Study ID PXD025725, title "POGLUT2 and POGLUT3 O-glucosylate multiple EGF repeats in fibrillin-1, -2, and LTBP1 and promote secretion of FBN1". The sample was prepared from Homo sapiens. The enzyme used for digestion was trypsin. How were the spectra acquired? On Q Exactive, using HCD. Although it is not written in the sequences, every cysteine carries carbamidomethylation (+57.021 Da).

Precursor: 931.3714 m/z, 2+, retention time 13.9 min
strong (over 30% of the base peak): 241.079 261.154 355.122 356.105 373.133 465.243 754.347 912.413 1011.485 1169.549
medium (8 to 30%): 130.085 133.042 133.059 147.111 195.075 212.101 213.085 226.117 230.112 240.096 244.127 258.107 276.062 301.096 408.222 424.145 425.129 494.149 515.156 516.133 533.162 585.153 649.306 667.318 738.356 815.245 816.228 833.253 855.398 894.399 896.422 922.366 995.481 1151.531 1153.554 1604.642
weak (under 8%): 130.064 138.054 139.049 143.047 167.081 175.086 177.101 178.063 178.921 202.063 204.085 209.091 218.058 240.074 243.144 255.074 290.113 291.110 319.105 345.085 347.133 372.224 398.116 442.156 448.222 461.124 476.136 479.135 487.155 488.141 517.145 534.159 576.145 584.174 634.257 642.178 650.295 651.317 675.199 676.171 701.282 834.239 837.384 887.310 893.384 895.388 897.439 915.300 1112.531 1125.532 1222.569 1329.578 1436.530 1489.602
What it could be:
- QEDCCGTVGTSW(ox)GFNK (75%)
Peak identities: 130.085 y1-NH3 | 133.042 C(cam) immonium | 147.111 y1 | 218.058 int. CG | 230.112 a2 | 240.096 b2-H2O | 241.079 b2-NH3 | 243.144 y2-H2O | 244.127 y2-NH3 | 258.107 b2 | 261.154 y2 | 276.062 int. DC | 290.113 int. SW(ox) | 301.096 int. CGT-H2O | 319.105 int. CGT | 347.133 int. SW(ox)G | 355.122 b3-H2O | 356.105 b3-NH3 | 373.133 b3 | 408.222 y3 | 448.222 y4-NH3 | 465.243 y4 | 479.135 int. CCGT | 515.156 b4-H2O | 516.133 b4-NH3 | 533.162 b4 | 650.295 y5-NH3 | 667.318 y5 | 676.171 b5-NH3 | 754.347 y6 | 833.253 b7-H2O | 834.239 b7-NH3 | 837.384 y7-H2O | 855.398 y7 | 894.399 y8-H2O | 895.388 y8-NH3 | 912.413 y8 | 922.366 p-H2O++ | 1011.485 y9 | 1112.531 y10 | 1151.531 y11-H2O | 1169.549 y11 | 1329.578 y12 | 1489.602 y13 | 1604.642 y14